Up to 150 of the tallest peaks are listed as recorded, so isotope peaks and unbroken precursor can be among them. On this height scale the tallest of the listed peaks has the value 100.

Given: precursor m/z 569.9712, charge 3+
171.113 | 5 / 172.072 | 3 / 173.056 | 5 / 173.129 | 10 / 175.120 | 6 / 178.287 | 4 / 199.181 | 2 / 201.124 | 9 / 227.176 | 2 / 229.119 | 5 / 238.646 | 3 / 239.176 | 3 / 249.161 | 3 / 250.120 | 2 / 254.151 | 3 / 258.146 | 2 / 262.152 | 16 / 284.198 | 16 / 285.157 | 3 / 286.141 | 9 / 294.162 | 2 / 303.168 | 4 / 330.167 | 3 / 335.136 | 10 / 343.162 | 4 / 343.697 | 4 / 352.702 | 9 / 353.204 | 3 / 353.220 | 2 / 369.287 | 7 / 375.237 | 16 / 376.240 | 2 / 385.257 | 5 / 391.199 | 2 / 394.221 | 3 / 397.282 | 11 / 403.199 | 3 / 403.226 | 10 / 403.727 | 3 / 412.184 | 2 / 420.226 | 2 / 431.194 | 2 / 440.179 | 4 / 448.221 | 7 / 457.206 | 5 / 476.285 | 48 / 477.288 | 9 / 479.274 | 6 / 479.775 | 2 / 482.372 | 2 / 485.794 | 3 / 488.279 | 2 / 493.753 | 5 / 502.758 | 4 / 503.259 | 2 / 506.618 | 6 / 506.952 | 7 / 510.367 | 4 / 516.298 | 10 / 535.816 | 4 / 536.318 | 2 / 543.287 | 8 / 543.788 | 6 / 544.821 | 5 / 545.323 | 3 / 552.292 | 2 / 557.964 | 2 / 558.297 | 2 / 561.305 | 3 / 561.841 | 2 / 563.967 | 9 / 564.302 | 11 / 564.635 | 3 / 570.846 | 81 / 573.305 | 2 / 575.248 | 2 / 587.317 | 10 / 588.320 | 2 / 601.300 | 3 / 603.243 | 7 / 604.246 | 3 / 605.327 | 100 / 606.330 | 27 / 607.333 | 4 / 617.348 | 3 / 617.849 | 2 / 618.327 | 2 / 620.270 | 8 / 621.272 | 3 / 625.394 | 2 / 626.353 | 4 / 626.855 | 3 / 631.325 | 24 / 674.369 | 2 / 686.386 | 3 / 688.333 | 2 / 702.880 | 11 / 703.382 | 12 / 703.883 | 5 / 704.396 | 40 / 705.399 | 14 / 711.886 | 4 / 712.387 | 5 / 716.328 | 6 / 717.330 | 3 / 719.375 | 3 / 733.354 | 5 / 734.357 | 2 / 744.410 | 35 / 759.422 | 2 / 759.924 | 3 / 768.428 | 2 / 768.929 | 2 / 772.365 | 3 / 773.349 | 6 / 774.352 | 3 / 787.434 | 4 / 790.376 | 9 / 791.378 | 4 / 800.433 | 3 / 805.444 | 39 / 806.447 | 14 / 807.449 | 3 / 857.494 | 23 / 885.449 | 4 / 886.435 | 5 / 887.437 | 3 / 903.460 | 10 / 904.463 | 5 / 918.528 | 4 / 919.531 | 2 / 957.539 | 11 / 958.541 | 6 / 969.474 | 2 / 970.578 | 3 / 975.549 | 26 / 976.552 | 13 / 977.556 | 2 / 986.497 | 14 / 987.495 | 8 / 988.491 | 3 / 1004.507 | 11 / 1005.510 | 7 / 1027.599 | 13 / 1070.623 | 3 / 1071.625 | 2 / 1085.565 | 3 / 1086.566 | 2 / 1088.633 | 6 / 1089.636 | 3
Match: GDIGNYLGLTVETISR (99%)
PTMs: none
Elemental formula: C74H122N20O26
Theoretical neutral mass: 1706.8839 Da
Protein match: Fumarate and nitrate reduction regulatory protein (fnr, P0A9E7)
Taxon: Escherichia coli
Ion assignments: y(5) (605.33), y(4) (476.29), y(6) (704.40), y(7) (805.44), y(5) M+1 (606.33), y(9) (975.55), internal LGL (284.20), y(3) (375.24), y(2) (262.15), b(10)-H2O (986.50), y(7) M+1 (806.45), y(6) M+1 (705.40), y(9) M+1 (976.55), y(13)-H2O++ M+1 (703.38), b(10) (1004.51), y(13)-H2O++ (702.88), precursor-H2O+++ M+1 (564.30), y(9)-H2O (957.54), b(9) (903.46), y(7)++ (403.23), internal TV-CO (173.13), y(5)-H2O (587.32), internal GNY (335.14), b(8) (790.38), b(3) (286.14), y(6)++ (352.70), y(4) M+1 (477.29), internal TV (201.12), precursor-H2O+++ (563.97), b(6) (620.27), b(10)-H2O M+1 (987.50), b(6)-NH3 (603.24), b(10) M+1 (1005.51), internal IGNY (448.22), b(7)-NH3 (716.33), b(8)-NH3 (773.35), y(1) (175.12), y(9)-H2O++ (479.27), y(10) (1088.63), y(9)-H2O M+1 (958.54), b(9)-NH3 (886.44), b(5) (457.21), internal DI (229.12), internal IG (171.11), y(10)++ (544.82), b(7) (733.35), b(9) M+1 (904.46), y(13)++ M+1 (712.39), y(13)-H2O++ M+2 (703.88), b(2) (173.06), b(8) M+1 (791.38), y(8) (918.53), y(10)-H2O++ (535.82), b(5)-NH3 (440.18), y(11)++ (626.35), b(4) (343.16), y(7)-H2O (787.43), y(6)-H2O++ (343.70), y(5)++ (303.17), y(13)++ (711.89), b(9)-H2O (885.45), y(5) M+2 (607.33), precursor-H2O+++ M+2 (564.64), y(6)-H2O (686.39), b(11)-H2O (1085.57), y(7)++ M+1 (403.73), y(11)++ M+1 (626.86), y(6)++ M+1 (353.20), y(7) M+2 (807.45), y(10)-H2O (1070.62), b(8)-NH3 M+1 (774.35), y(4)++ (238.65), b(10)-H2O M+2 (988.49), y(10)++ M+1 (545.32), b(7)-NH3 M+1 (717.33), y(10) M+1 (1089.64), b(9)-NH3 M+1 (887.44), y(14)-H2O++ M+1 (759.92), internal IGN (285.16), b(6) M+1 (621.27), internal TVE (330.17), b(6)-NH3 M+1 (604.25), y(7)-H2O++ (394.22), y(11)-H2O++ (617.35), internal GN (172.07), b(8)-H2O (772.37), y(9)-H2O++ M+1 (479.78), y(14)++ M+1 (768.93), y(14)++ (768.43), y(14)-H2O++ (759.42), y(10)-H2O++ M+1 (536.32), b(11)-H2O M+1 (1086.57), y(9) M+2 (977.56), y(10)-H2O M+1 (1071.63), y(3) M+1 (376.24), a(3) (258.15), y(12)-H2O++ (674.37), y(5)-H2O M+1 (588.32), y(9)++ (488.28), y(8) M+1 (919.53), b(7) M+1 (734.36), y(5)-H2O++ (294.16), internal NYL (391.20), y(11)-H2O++ M+1 (617.85)

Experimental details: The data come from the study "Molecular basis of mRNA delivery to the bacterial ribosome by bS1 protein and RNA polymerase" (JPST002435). Source species: Escherichia coli. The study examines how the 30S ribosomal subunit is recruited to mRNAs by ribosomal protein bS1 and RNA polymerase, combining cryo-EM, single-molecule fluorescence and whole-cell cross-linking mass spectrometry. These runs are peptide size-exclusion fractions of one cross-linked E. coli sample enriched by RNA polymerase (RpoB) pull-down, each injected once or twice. Sample conditions: fraction: peptide SEC fraction 10. Proteins were digested with trypsin. Fragmentation by HCD; spectra measured on Orbitrap Fusion Lumos.